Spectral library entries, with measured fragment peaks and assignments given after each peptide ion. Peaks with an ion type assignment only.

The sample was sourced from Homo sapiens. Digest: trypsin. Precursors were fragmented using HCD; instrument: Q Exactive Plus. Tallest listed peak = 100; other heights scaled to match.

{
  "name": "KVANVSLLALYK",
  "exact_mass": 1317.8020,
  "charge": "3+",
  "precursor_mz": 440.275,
  "mass": [129.102, 130.086, 136.076, 147.113, 157.133, 185.129, 214.118, 291.173, 298.212, 310.175, 396.225, 413.252, 423.263, 494.298, 512.320, 581.346, 599.354, 607.386, 712.429, 720.468],
  "int": [100, 22, 39, 56, 19, 31, 15, 49, 31, 80, 61, 38, 45, 82, 42, 22, 39, 92, 30, 59],
  "assignment": ["y1-H2O", "y1-NH3", "imm Y", "y1", "int(LA-CO)", "int(LA)", "int(NV)", "b6-H2O++", "int(LLA)", "y2", "b4-NH3", "b4", "y3", "y4", "b5", "b6-H2O", "b6", "y5", "b7", "y6"]
}
Assignment confidence: 0.99